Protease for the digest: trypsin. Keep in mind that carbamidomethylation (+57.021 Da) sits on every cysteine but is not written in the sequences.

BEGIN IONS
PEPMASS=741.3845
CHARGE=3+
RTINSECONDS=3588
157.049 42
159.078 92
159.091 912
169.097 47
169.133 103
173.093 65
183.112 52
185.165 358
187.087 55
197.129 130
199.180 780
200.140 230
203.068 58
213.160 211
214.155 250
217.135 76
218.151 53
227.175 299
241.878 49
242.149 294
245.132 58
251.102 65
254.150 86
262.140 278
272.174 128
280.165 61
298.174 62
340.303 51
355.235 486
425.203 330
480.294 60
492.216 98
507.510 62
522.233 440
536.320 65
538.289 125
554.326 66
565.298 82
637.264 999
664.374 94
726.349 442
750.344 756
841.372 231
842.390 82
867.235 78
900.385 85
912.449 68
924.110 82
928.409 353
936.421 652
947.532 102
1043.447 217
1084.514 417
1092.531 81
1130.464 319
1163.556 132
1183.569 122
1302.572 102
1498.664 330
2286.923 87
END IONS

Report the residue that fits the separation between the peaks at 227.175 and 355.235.
Taking the difference yields 128.060, in agreement with glutamine (Q), residue mass 128.059.

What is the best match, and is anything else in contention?
LLQIGAKPVTASDSDGMIYDK
Probability correct: 0.99

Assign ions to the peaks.
262.140 (y2 +DK), 425.203 (y3 +Y), 538.289 (y4 +I), 726.349 (y6 +GM), 841.372 (y7 +D), 928.409 (y8 +S), 1043.447 (y9 +D), 1130.464 (y10 +S), 1498.664 (y14), 227.175 (b2 +LL), 355.235 (b3 +Q), 199.180 (a2), 242.149 (IGA internal), 280.165 (PVT-H2O internal), 298.174 (PVT internal)